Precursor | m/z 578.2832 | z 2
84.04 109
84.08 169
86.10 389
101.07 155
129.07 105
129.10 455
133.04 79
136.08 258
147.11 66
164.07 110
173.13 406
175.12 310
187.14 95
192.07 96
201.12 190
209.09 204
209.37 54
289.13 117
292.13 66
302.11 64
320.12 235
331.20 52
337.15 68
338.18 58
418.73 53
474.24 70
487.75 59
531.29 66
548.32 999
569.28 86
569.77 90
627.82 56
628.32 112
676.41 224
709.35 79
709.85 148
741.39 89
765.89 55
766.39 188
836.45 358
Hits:
  [+27.9949]-YQC[+57.0215]KPLYR (confidence 85%)
  other (confidence 15%)
PTMs: formylation on the N-terminus and carbamidomethylation on C3
Chemical formula: C52H78N14O14S
Mass error: -2.1 ppm
Explained intensity: 63%
Backbone bonds with an ion: 6 of 7
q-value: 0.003
Measured neutral mass: 1154.552 Da
Ions assigned:
| m/z | ion |
|---|---|
| 175.12 | y1 |
| 338.18 | y2 |
| 548.32 | y4 |
| 676.41 | y5 |
| 836.45 | y6 |
| 418.73 | y6 2+ |
| 192.07 | b1 |
| 320.12 | b2 |
| 531.29 | y4-NH3 |
| 474.24 | y7-NH3 2+ |
| 302.11 | b2-H2O |
| 164.07 | a1 |
| 292.13 | a2 |
| 569.28 | prec-H2O 2+ |
| 569.77 | prec-NH3 2+ |
| 289.13 | C[+57.0215]K internal |
| 84.04 | imm Q-NH3 |
| 84.08 | imm K-NH3 |
| 86.10 | imm L/I |
| 101.07 | imm Q |
| 133.04 | imm C(cam) |
| 136.08 | imm Y |

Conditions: The sample derives from Ursus arctos arctos. Recorded for this sample: material: blood plasma (EDTA); extract: 50K MWCO filter permeate. The peptides come from proteins digested with trypsin. Instrument used: Q Exactive HF. Fragmentation used: HCD.